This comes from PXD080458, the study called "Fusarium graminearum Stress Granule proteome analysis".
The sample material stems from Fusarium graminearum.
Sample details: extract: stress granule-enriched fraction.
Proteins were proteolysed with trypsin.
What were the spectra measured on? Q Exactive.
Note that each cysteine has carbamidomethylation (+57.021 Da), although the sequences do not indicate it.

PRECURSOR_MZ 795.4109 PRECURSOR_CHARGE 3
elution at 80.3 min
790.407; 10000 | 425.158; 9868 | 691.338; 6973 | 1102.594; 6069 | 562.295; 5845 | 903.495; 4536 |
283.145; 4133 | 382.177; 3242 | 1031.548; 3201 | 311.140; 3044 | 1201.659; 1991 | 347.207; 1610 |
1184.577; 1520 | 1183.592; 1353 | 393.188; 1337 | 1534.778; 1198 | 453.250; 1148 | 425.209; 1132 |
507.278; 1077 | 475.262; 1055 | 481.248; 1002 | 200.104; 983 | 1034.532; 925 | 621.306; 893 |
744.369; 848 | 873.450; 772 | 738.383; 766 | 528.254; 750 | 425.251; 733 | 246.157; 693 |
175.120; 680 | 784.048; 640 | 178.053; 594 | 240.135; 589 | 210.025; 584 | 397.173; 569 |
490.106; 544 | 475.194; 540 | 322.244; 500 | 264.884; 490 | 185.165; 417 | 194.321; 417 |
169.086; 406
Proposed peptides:
- FYAVGTVLSNMVAQLVESQTAR, 99%
PTMs: none
Theoretical neutral mass: 2383.2206 Da
Error: -4.1 ppm
Protein: Uncharacterized protein (FUG_LOCUS306131, A0A2H3GWD6)
Protein positions: 268-289
Residues the ladder does not order: F1-Y2, G5-V7, L8-M11
Identified fragments: 175.120 [y1] | 200.104 [internal AQ] | 246.157 [y2] | 283.145 [a2] | 311.140 [b2] | 347.207 [y3] | 382.177 [b3] | 453.250 [a4] | 475.262 [y4] | 481.248 [b4] | 507.278 [y9-H2O^2+] | 562.295 [y5] | 621.306 [b6-H2O] | 691.338 [y6] | 738.383 [b7] | 790.407 [y7] | 903.495 [y8] | 1031.548 [y9] | 1034.532 [b10-H2O] | 1102.594 [y10] | 1183.592 [b11] | 1201.659 [y11]